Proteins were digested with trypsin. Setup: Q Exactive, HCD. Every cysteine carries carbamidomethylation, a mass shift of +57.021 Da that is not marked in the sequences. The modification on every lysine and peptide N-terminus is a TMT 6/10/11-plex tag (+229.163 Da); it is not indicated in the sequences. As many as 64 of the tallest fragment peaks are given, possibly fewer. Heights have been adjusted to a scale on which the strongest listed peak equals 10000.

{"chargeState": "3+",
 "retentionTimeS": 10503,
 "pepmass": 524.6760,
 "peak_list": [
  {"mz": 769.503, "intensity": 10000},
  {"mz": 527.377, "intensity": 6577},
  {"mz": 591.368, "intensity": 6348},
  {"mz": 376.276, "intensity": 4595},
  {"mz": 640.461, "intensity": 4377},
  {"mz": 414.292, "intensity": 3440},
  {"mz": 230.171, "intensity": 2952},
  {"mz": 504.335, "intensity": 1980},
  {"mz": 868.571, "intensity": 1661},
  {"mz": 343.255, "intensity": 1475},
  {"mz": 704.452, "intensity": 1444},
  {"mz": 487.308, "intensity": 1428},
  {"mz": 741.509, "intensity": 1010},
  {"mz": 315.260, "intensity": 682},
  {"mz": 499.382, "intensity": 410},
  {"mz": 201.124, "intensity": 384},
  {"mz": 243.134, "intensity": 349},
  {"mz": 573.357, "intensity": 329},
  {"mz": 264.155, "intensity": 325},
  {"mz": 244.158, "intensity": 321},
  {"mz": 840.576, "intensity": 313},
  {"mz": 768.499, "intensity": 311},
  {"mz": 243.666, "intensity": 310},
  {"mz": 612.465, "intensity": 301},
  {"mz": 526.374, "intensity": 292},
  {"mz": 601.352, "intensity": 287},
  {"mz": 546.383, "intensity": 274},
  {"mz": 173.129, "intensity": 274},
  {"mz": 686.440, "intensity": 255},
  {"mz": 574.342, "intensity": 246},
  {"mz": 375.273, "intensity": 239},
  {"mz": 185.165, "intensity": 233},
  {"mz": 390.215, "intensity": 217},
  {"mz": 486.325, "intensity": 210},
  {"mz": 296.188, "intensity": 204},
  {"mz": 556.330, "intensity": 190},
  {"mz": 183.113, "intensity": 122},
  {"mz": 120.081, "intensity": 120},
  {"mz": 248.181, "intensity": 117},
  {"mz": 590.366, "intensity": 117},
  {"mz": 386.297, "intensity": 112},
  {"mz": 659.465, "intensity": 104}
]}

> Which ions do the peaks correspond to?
[(376.276, "y1"), (504.335, "y2"), (591.368, "y3"), (296.188, "y3^2+"), (704.452, "y4"), (343.255, "b1"), (414.292, "b2"), (527.377, "b3"), (640.461, "b4"), (769.503, "b5"), (868.571, "b6"), (486.325, "y2-18"), (487.308, "y2-17"), (244.158, "y2-17^2+"), (573.357, "y3-18"), (574.342, "y3-17"), (686.440, "y4-18"), (315.260, "a1"), (386.297, "a2"), (499.382, "a3"), (612.465, "a4"), (741.509, "a5"), (840.576, "a6"), (173.129, "int(LS-28)"), (183.113, "int(LS-18)"), (201.124, "int(LS)"), (243.134, "int(LE)"), (230.171, "cleaved tag")]

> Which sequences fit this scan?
{"IALLEVLSQK": "near certain"}

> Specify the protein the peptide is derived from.
Filamin-A (FLNA, P21333), residues 78 to 87; number of other genes with the same peptide: 2.

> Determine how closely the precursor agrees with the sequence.
By calculation the m/z is 524.6761, which means an error of -0.1 ppm.